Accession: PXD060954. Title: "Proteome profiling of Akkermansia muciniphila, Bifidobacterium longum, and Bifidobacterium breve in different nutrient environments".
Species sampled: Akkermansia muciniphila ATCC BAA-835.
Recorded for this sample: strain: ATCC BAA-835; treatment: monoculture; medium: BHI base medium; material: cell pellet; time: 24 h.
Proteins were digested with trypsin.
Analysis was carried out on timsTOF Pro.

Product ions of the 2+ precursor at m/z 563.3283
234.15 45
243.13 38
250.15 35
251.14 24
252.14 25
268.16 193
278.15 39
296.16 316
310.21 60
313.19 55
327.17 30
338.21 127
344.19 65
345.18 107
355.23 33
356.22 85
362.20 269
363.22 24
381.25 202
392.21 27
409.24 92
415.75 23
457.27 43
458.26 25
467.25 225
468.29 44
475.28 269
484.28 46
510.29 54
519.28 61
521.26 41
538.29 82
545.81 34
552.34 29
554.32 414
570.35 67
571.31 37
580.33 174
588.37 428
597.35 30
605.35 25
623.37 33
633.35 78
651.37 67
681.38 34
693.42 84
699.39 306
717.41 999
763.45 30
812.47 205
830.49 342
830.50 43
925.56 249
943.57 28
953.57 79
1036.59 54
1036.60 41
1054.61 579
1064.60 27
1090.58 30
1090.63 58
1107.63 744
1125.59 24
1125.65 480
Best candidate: AQ(-nh3)LIELIQSK
Match probability: 75%
Competing matches: -
Annotated peaks:
* 234.15 = y2
* 362.20 = y3
* 475.28 = y4
* 588.37 = y5
* 717.41 = y6
* 830.50 = y7
* 415.75 = y7++
* 943.57 = y8
* 1054.61 = y9
* 296.16 = b3
* 409.24 = b4
* 538.29 = b5
* 651.37 = b6
* 344.19 = y3-H2O
* 345.18 = y3-NH3
* 457.27 = y4-H2O
* 458.26 = y4-NH3
* 699.39 = y6-H2O
* 925.56 = y8-H2O
* 1036.60 = y9-H2O
* 278.15 = b3-H2O
* 392.21 = b4-NH3
* 521.26 = b5-NH3
* 268.16 = a3
* 381.25 = a4
* 510.29 = a5
* 623.37 = a6
* 554.32 = precursor-H2O++
* 1125.65 = precursor
* 243.13 = int IE
* 338.21 = int Q(-nh3)LI
* 355.23 = int LIQ
* 356.22 = int LIE
* 467.25 = int Q(-nh3)LIE
* 484.28 = int ELIQ